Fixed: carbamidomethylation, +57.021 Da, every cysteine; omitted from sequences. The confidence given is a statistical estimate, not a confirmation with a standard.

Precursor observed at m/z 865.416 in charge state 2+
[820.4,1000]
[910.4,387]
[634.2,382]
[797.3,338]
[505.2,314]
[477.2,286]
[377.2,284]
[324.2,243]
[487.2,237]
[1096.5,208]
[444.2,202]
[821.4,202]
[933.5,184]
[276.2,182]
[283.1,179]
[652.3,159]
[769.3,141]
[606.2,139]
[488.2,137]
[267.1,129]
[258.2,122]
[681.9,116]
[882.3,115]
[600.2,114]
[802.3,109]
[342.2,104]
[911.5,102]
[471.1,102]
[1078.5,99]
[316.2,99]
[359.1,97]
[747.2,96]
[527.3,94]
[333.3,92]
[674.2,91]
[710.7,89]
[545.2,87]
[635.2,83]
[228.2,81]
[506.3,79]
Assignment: YFGHEYIPAFQTEK - confident
Mods: none | Matched intensity: 71% | Cleavages seen: 7 of 13 | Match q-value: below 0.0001 | Protein: Cephalosporin-C deacetylase (cah, P94388) | Species: Bacillus subtilis | Precursor neutral mass: 1728.817 Da | Stretches of unproven order: Y1-G3, H4-E5, P8-A9, F10-Q11, E13-K14
Interpreted peaks:
- 258.2: y2-18
- 276.2: y2
- 283.1: a2
- 359.1: y3-18
- 377.2: y3
- 477.2: a4
- 487.2: b4-18 or y4-18
- 505.2: b4 or y4
- 606.2: a5
- 634.2: b5
- 652.3: y5
- 681.9: y11^2
- 769.3: a6
- 797.3: b6
- 820.4: y7
- 821.4: y7 iso1
- 910.4: b7
- 911.5: b7 iso1
- 933.5: y8
- 1078.5: b9
- 1096.5: y9

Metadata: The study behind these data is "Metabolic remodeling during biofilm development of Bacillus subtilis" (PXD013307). The sample is from Bacillus subtilis subsp. subtilis NCIB 3610 = ATCC 6051 = DSM 10. The protein sample was treated with trypsin for digestion. Acquired with HCD fragmentation. Fragments were measured at unit resolution, so match them within 0.5 m/z.